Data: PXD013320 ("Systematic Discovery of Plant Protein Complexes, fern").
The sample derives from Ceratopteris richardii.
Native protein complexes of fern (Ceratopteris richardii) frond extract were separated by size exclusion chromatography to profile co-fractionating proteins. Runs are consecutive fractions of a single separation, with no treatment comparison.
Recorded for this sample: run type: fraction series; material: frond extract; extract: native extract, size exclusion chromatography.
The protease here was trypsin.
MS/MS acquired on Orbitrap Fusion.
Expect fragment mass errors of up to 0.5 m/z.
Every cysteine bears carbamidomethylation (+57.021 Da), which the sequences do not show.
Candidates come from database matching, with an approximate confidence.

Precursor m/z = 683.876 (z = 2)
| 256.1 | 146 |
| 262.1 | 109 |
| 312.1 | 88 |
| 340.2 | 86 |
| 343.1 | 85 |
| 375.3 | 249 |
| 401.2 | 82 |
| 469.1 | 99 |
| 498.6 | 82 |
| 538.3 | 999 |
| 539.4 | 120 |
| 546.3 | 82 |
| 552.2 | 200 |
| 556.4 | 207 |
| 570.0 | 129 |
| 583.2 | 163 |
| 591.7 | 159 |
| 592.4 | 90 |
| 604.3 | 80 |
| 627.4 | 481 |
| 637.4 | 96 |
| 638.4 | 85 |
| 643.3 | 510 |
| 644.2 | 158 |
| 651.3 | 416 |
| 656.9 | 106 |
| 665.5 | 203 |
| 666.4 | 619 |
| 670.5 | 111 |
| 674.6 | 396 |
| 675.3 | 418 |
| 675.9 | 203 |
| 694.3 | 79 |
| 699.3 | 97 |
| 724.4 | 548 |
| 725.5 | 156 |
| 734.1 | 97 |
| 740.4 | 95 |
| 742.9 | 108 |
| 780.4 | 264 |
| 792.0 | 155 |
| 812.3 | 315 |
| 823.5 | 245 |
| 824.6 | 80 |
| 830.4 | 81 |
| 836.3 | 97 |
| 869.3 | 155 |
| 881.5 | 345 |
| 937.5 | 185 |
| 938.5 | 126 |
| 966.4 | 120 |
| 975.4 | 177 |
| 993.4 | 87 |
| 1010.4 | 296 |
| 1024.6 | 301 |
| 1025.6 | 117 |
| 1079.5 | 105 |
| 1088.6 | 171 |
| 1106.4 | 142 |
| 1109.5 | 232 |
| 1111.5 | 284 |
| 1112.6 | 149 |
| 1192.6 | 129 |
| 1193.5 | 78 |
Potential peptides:
1. [+42.0106]-AAASSNVSVHLLR [0.99]
Monoisotopic mass: 1365.7365 Da
Share of listed intensity explained: 49%
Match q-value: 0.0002
Source protein: Phosphoglycerate mutase-like protein 1 (KP509_16G045300, A0A8T2T1N0)
Position in protein: 2-14
Explained peaks:
| 256.1 | 146 | (b3)
| 262.1 | 109 | (none)
| 312.1 | 88 | (none)
| 340.2 | 86 | (none)
| 343.1 | 85 | (b4)
| 375.3 | 249 | (none)
| 401.2 | 82 | (y3)
| 469.1 | 99 | (none)
| 498.6 | 82 | (none)
| 538.3 | 999 | (y4)
| 539.4 | 120 | (y4 iso1)
| 546.3 | 82 | (none)
| 552.2 | 200 | (none)
| 556.4 | 207 | (y10^2)
| 570.0 | 129 | (none)
| 583.2 | 163 | (none)
| 591.7 | 159 | (none)
| 592.4 | 90 | (none)
| 604.3 | 80 | (none)
| 627.4 | 481 | (y12^2)
| 637.4 | 96 | (y5)
| 638.4 | 85 | (none)
| 643.3 | 510 | (b7)
| 644.2 | 158 | (b7 iso1)
| 651.3 | 416 | (none)
| 656.9 | 106 | (none)
| 665.5 | 203 | (none)
| 666.4 | 619 | (none)
| 670.5 | 111 | (none)
| 674.6 | 396 | (precursor-18^2)
| 675.3 | 418 | (none)
| 675.9 | 203 | (none)
| 694.3 | 79 | (none)
| 699.3 | 97 | (none)
| 724.4 | 548 | (y6)
| 725.5 | 156 | (y6 iso1)
| 734.1 | 97 | (none)
| 740.4 | 95 | (none)
| 742.9 | 108 | (none)
| 780.4 | 264 | (none)
| 792.0 | 155 | (none)
| 812.3 | 315 | (b9-17)
| 823.5 | 245 | (y7)
| 824.6 | 80 | (y7 iso1)
| 830.4 | 81 | (none)
| 836.3 | 97 | (none)
| 869.3 | 155 | (none)
| 881.5 | 345 | (none)
| 937.5 | 185 | (y8)
| 938.5 | 126 | (y8 iso1)
| 966.4 | 120 | (b10)
| 975.4 | 177 | (none)
| 993.4 | 87 | (none)
| 1010.4 | 296 | (none)
| 1024.6 | 301 | (y9)
| 1025.6 | 117 | (y9 iso1)
| 1079.5 | 105 | (b11)
| 1088.6 | 171 | (none)
| 1106.4 | 142 | (none)
| 1109.5 | 232 | (none)
| 1111.5 | 284 | (y10)
| 1112.6 | 149 | (y10 iso1)
| 1192.6 | 129 | (b12)
| 1193.5 | 78 | (b12 iso1)